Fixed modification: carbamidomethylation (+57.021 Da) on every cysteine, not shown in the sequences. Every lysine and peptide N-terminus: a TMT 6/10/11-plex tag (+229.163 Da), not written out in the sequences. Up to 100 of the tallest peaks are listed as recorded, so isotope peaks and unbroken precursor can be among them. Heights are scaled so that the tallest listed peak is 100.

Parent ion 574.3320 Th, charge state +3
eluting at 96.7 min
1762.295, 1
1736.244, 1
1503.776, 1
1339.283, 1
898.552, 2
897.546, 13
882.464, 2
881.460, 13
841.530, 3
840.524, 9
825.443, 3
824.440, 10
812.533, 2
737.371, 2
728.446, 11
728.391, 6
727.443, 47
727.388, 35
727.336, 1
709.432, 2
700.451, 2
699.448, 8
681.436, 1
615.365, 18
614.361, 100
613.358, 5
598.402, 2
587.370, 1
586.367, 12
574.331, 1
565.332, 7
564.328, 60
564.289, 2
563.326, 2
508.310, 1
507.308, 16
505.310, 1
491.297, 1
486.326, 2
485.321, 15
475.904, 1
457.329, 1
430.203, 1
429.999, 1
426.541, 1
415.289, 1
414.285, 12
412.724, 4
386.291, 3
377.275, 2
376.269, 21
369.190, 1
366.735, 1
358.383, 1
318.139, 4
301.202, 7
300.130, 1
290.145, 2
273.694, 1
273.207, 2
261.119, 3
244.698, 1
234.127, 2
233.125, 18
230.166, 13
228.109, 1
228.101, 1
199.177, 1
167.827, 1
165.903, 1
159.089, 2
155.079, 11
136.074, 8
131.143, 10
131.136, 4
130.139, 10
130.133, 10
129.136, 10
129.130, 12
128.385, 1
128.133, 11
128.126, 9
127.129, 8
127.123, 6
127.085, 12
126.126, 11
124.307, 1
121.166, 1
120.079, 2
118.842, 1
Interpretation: ALAEILGPYGMK - firm, 99%
Mods: only the fixed ones; Calculated monoisotopic mass: 1719.9999 Da; Share of listed intensity explained: 93%; Backbone bonds with an ion: 11 of 11; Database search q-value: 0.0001; Protein: Nck-associated protein 1-like (Nckap1l, Q8K1X4); Protein's organism: Mus musculus; Residues whose order the peaks leave open: none
What each peak is: y1 376.269, y2 507.308, y3 564.328, y4 727.388, y5 824.440, y5^2+ 412.724, y6 881.460, b1 301.202, b2 414.285, b3 485.321, b4 614.361, b5 727.443, b6 840.524, b7 897.546, b5-18 709.432, a1 273.207, a2 386.291, a3 457.329, a4 586.367, a5 699.448, a6 812.533, parent^3+ 574.331, int. GP-28 127.085, int. GP 155.079, int. PY-28 233.125, int. PY 261.119, int. GPY 318.139, imm Y 136.074, cleaved tag 230.166, reporter ion 126.126, reporter ion 127.123, reporter ion 127.129, reporter ion 128.126, reporter ion 128.133, reporter ion 129.130, reporter ion 129.136, reporter ion 130.133, reporter ion 130.139, reporter ion 131.136, reporter ion 131.143, int. PY-28 iso1 234.127, y1 iso1 377.275, b2 iso1 415.289, b3 iso1 486.326, y2 iso1 508.310, y3 iso1 565.332, a4 iso1 587.370, b4 iso1 615.365, a5 iso1 700.451, y4 iso1 728.391, b5 iso1 728.446, y5 iso1 825.443, b6 iso1 841.530, y6 iso1 882.464, b7 iso1 898.552

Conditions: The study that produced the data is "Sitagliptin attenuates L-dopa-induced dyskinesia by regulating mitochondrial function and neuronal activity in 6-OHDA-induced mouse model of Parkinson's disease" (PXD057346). Material from Mus musculus was analysed. Sample details: run type: fraction series; material: striatum; mixed conditions: vehicle + L-dopa and sitagliptin + L-dopa; fraction: fraction 01. Protein cleavage by trypsin. Instrument used: Orbitrap Exploris 240. Fragmentation used: HCD.